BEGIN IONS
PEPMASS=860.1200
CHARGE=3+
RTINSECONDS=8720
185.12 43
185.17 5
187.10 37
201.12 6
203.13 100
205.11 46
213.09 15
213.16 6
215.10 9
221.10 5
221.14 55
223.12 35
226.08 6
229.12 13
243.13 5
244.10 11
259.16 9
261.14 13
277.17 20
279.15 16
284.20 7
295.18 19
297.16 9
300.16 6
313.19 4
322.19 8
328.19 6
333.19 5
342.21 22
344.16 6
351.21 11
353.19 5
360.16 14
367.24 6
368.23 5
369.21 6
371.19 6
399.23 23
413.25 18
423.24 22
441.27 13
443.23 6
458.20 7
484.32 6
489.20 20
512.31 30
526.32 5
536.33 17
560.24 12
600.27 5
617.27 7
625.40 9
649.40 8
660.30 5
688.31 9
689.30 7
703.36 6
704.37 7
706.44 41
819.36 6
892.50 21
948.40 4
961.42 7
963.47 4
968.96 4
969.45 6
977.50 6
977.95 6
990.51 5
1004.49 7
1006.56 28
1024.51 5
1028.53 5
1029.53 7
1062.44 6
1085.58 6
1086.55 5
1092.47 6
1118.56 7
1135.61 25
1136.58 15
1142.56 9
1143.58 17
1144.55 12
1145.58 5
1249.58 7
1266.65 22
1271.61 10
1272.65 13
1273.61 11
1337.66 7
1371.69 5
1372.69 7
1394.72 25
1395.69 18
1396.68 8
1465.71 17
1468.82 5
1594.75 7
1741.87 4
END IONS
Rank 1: LDLVAIPDFEAGAMENWGLLTFR [0.99]
Mods: none
Chemical formula: C119H180N28O34S
Precursor error: +17.2 ppm
Matched intensity: 35%
Cleavages seen: 19 of 22
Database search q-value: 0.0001
Measured neutral mass: 2577.338 Da
Stretches of unproven order: L1-D2, P7-D8, F22-R23
Interpreted peaks: 706.44 -> y6 | 512.31 -> b5 | 1006.56 -> y8 | 1135.61 -> y9 | 1394.72 -> y12 | 399.23 -> internal-DLVA | 423.24 -> y3 | 342.21 -> b3 | 1266.65 -> y10 | 892.50 -> y7 | 489.20 -> internal-PDFE | 536.33 -> y4 | 1465.71 -> y13 | 360.16 -> internal-PDF | 229.12 -> b2 | 441.27 -> b4 | 560.24 -> internal-PDFEA | 625.40 -> b6 | 649.40 -> y5 | 322.19 -> y2 | 1118.56 -> y9-NH3 | 617.27 -> internal-PDFEAG | 1337.66 -> y11 | 1249.58 -> y10-NH3 | 284.20 -> internal-LVA | 1594.75 -> y14 | 201.12 -> a2 | 968.96 -> y17-NH3^2 | 1741.87 -> y15

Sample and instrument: This one is from Homo sapiens. Recorded for this sample: strain: HK-2; material: cells; treatment: sodium oxalate. Digest: trypsin. The spectra come from Q Exactive, and fragmentation was by HCD.